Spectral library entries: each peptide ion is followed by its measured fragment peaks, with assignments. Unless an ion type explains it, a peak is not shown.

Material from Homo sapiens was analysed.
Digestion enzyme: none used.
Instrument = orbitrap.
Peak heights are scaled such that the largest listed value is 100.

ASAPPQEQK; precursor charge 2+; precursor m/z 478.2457
70.066  13 [Imm-P];
84.045  1 [Imm-E-H2O];
84.081  3 [Imm-K-NH3];
102.055  1 [Imm-E];
129.102  6 [y1-H2O];
131.082  5 [a2];
141.066  5 [b2-H2O];
141.102  6 [internal AP-CO];
147.113  2 [y1];
159.076  8 [b2];
169.097  4 [internal AP];
212.103  13 [b3-H2O];
315.167  4 [y5++];
452.214  4 [internal PPQE];
515.247  1 [y4-NH3];
532.271  2 [y4];
580.271  3 [internal PPQEQ];
629.325  25 [y5];
726.377  100 [y6];
797.415  2 [y7]
Reliability: almost certain, 99%

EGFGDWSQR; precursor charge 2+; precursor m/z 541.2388
120.081  100 [Imm-F];
159.077  3 [a2];
159.092  10 [Imm-W];
169.061  10 [b2-H2O];
175.119  15 [y1];
177.102  9 [internal GF-CO];
187.071  6 [b2];
205.098  3 [internal GF];
216.098  4 [internal SQ];
286.151  5 [y2-NH3];
303.177  4 [y2];
316.129  6 [b3-H2O];
320.124  4 [internal FGD];
373.151  3 [b4-H2O];
373.182  5 [y3-NH3];
390.210  22 [y3];
488.177  2 [b5-H2O];
558.278  3 [y4-H2O];
559.262  3 [y4-NH3];
576.289  51 [y4];
691.316  15 [y5];
730.327  2 [y6-H2O];
731.313  3 [y6-NH3];
748.337  50 [y6];
895.406  8 [y7];
952.430  6 [y8]
Reliability: almost certain, 99%